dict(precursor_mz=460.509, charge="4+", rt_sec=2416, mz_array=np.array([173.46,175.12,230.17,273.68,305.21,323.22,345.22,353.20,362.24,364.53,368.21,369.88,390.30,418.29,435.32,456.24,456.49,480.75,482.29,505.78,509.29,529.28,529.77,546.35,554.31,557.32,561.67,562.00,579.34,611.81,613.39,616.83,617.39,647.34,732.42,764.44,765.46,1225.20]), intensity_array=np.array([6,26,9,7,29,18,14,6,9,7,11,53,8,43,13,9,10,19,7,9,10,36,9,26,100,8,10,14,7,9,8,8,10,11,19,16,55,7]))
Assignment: (tmtpro)-LQADPQRFPHGIR
Assignment confidence: 99%
PTMs: a TMTpro tag on the N-terminus; Theoretical neutral mass: 1838.0236 Da; Backbone bonds with an ion: 10 of 12; From protein: Alpha-galactosidase A (GLA, P06280); Location: 106-118; Species: Homo sapiens; Neutral mass: 1838.007 Da; Order not shown by the fragments: Q6-R7, G11-I12
Fragment ions: 175.12 (y1) | 305.21 (cleaved tag) | 345.22 (y3) | 369.88 (y9^3+) | 390.30 (a1) | 418.29 (b1) | 482.29 (y4) | 505.78 (y8^2+) | 529.28 (internal PQRF) | 546.35 (b2) | 554.31 (y9^2+) | 557.32 (b7^2+) | 579.34 (y5) | 611.81 (y10^2+) | 617.39 (b3) | 647.34 (y11^2+) | 732.42 (b4)

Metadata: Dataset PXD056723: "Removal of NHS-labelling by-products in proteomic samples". The study covers Homo sapiens and Bos taurus. The study develops a post-labelling treatment to reverse over-labelling of serine, threonine and tyrosine residues by NHS-ester isobaric (TMT) reagents, aiming to improve identification and quantitation. A BSA/casein digest was treated with methanol, ammonium hydroxide, hydroxylamine or methylamine, and TMTpro-labelled Expi293 human cell peptides were quenched with Tris, hydroxylamine or methylamine, then pooled and phospho-enriched to test compatibility with phosphopeptides. Tryptic digests labelled with TMTpro, quenched/treated with Tris, hydroxylamine or methylamine (or methanol, ammonium hydroxide for protein mix, 3 h); channels pooled and phosphopeptides enriched with magnetic Zr IMAC beads; LC-MS/MS on Orbitrap Ascend. Recorded for this sample: strain: Expi293; material: cell line tryptic peptides; treatment: Tris quench. Protein digestion was performed with trypsin. How were the spectra acquired? On Orbitrap Ascend, using HCD.